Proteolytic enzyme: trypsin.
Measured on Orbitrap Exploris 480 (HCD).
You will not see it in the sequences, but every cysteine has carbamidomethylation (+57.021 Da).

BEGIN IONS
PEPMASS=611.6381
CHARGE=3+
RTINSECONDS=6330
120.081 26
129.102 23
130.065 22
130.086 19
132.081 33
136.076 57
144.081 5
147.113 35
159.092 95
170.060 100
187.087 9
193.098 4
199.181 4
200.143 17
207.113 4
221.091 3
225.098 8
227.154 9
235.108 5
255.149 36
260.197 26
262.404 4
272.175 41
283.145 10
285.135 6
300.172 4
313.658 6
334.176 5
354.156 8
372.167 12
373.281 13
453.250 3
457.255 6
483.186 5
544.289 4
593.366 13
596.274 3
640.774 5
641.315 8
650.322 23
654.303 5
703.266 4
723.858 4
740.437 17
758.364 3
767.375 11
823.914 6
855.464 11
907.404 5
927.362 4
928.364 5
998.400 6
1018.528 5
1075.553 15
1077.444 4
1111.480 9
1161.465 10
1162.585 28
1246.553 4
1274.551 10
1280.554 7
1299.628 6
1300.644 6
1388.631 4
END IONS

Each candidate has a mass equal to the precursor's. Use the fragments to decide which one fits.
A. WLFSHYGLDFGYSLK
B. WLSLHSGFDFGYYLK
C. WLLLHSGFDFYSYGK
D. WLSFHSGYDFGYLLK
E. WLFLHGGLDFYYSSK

It is D, WLSFHSGYDFGYLLK. Matching the b and y ions to the spectrum gives 8 for A, 6 for B, 4 for C, 16 for D and 4 for E.

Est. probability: 0.98
Peak assignments: immonium W (159.092), immonium Y (136.076), a2 (272.175), y1 (147.113), y10 (1162.585), immonium F (120.081), y2 (260.197), y11 2+ (650.322), y1-H2O (129.102), y1-NH3 (130.086), y6 (740.437), y9 (1075.553), y3 (373.281), y5 (593.366), internal SFH (372.167), y7 (855.464), y13 2+ (767.375), internal SFH-H2O (354.156), y11-H2O 2+ (641.315), internal HS (225.098), y14 2+ (823.914), internal FH (285.135), y11 (1299.628), internal GYL (334.176), internal SF (235.108), internal GYDF (483.186), y8 (1018.528), b2 (300.172), internal SF-CO (207.113), internal GY-CO (193.098), y12 2+ (723.858), b6 (758.364), internal GY (221.091)